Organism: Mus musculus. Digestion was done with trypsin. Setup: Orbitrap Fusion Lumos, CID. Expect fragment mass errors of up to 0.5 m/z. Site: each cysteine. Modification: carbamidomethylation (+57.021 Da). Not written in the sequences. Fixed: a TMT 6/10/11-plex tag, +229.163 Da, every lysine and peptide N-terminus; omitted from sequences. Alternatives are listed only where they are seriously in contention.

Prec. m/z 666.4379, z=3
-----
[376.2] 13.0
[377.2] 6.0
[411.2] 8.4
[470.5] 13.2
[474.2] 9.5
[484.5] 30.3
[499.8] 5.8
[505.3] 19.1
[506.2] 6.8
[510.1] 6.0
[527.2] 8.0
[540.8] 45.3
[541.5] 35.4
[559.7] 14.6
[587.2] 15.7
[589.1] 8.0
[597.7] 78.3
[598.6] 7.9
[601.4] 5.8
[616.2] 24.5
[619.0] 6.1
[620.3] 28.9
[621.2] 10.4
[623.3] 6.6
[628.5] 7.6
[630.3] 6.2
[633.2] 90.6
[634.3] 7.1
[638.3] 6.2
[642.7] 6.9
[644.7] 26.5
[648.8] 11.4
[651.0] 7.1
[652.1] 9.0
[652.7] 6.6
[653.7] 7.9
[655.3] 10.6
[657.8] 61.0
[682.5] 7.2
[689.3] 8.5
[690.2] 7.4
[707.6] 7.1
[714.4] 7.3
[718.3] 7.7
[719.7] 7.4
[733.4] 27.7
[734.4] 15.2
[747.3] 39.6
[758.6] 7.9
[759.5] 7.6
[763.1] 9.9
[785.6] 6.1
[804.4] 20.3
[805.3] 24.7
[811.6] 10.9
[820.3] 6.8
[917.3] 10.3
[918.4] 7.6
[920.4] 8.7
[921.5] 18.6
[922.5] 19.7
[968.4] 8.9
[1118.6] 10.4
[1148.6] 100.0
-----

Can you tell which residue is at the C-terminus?
K, that is, lysine.

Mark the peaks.
- y1, 376.2
- b5^2, 484.5
- y2, 505.3
- y2+i, 506.2
- b6^2, 540.8
- b7^2, 597.7
- y3, 620.3
- y3+i, 621.2
- b8^2, 633.2
- y10^2, 657.8
- b9^2, 689.3
- y4, 733.4
- y4+i, 734.4
- b10^2, 747.3
- y5, 804.4
- b11^2, 811.6

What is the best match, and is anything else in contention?
KPLGLLIALDEK 99%

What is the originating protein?
Sucrase-isomaltase, intestinal (Mgam, A0A571BF69), residues 1705 to 1716.